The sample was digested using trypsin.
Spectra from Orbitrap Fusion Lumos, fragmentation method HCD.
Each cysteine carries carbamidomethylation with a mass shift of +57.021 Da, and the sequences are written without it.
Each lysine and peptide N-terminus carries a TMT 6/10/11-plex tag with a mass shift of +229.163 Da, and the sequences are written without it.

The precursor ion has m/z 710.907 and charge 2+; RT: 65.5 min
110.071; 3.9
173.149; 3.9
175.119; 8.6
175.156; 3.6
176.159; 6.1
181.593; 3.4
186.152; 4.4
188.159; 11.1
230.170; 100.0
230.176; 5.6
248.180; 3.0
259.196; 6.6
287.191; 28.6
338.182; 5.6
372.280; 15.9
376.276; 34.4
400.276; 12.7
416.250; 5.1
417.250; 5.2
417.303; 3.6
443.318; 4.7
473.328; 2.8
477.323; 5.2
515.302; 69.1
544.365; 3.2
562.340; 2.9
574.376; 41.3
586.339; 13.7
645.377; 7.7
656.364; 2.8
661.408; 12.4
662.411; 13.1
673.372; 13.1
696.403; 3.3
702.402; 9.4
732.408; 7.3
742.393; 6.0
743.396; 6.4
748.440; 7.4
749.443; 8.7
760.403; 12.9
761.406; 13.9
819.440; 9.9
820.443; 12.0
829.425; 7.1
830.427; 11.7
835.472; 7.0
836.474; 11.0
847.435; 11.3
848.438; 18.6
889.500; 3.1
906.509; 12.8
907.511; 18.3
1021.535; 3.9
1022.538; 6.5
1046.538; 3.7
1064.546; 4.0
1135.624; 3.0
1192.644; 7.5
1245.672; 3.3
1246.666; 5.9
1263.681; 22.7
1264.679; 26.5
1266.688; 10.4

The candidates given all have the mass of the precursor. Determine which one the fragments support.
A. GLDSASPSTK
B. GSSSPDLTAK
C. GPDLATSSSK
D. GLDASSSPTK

Option D. Matching b and y ions: 11 for A, 2 for B, 2 for C and 15 for D.

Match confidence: 0.99
Marked peaks:
- 230.170: tag ion
- 259.196: a1
- 287.191: b1
- 372.280: a2
- 376.276: y1
- 400.276: b2
- 477.323: y2
- 515.302: b3
- 574.376: y3
- 586.339: b4
- 645.377: a5
- 661.408: y4
- 673.372: b5
- 732.408: a6
- 742.393: b6-18
- 748.440: y5
- 760.403: b6
- 819.440: a7
- 829.425: b7-18
- 835.472: y6
- 847.435: b7
- 906.509: y7
- 1021.535: y8